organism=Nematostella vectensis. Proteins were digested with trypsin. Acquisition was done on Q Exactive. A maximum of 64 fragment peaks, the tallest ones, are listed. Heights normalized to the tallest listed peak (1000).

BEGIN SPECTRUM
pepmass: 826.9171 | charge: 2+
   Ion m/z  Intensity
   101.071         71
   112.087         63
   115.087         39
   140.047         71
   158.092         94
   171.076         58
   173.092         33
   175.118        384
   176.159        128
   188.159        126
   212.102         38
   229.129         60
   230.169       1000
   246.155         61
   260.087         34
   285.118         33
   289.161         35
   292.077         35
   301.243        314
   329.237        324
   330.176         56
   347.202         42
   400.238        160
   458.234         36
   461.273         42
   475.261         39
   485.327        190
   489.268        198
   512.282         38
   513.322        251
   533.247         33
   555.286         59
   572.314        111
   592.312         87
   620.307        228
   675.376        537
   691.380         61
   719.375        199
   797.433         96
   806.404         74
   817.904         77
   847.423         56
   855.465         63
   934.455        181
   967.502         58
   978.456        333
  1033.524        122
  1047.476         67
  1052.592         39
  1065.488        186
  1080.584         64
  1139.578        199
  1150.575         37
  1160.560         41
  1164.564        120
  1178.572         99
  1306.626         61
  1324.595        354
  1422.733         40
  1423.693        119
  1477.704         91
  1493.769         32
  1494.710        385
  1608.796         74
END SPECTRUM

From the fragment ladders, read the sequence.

Converting the precursor at m/z 826.9171 (2+) to neutral mass gives 1651.820 Da.

The y-ion series, read from the C-terminus, with a start of 19.018 (water plus a proton):
y1 175.118: +156.100 = R
y2 246.155: +71.037 = A
y3 347.202: +101.047 = T
y4 475.261: +128.059 = Q
y6 675.376: +200.115 = possibly L/I + S, or T + V (order not shown)
y8 847.423: +172.047 = possibly D + G (order not shown)
y9 934.455: +87.032 = S
y10 1033.524: +99.069 = V
y11 1164.564: +131.040 = M
y12 1324.595: +160.031 = C(+57.02)
Spacing between the final y ion and MH+: 328.23 = V with the terminal +229.16

The b ladder begins at 1.007 (a proton) and is read from the N-terminus:
b1 329.237: +328.230 = V with the terminal +229.16
b2 489.268: +160.031 = C(+57.02)
b3 620.307: +131.039 = M
b4 719.375: +99.068 = V
b5 806.404: +87.029 = S
b7 978.456: +172.052 = possibly D + G (order not shown)
b8 1065.488: +87.032 = S
b9 1178.572: +113.084 = L/I
b10 1306.626: +128.054 = Q
Final b -> MH+ less water: 328.19 = a gap (residues unknown)

These steps get as far as (tmt)-VC(cam)MVS<gap 172.052>SLQTAR, leaving the gaps open. Any L could be I.

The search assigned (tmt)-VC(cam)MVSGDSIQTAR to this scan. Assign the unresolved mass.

The gap of 172.052 is GD, calculated 172.048.
Calculated mass 1651.822 Da; observed 1651.820 Da.

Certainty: 0.99
Peak assignments: 101.071 -> immonium Q | 112.087 -> immonium R-NH3 | 158.092 -> y1-NH3 | 173.092 -> internal TA | 175.118 -> y1 | 229.129 -> y2-NH3 | 230.169 -> cleaved tag | 246.155 -> y2 | 260.087 -> internal SGD | 292.077 -> internal C(cam)M | 301.243 -> a1 | 329.237 -> b1 | 330.176 -> y3-NH3 | 347.202 -> y3 | 458.234 -> y4-NH3 | 461.273 -> a2 | 475.261 -> y4 | 489.268 -> b2 | 592.312 -> a3 | 620.307 -> b3 | 675.376 -> y6 | 691.380 -> a4 | 719.375 -> b4 | 806.404 -> b5 | 817.904 -> precursor-H2O(2+) | 847.423 -> y8 | 934.455 -> y9 | 978.456 -> b7 | 1033.524 -> y10 | 1047.476 -> b8-H2O | 1065.488 -> b8 | 1150.575 -> a9 | 1160.560 -> b9-H2O | 1164.564 -> y11 | 1178.572 -> b9 | 1306.626 -> b10 | 1324.595 -> y12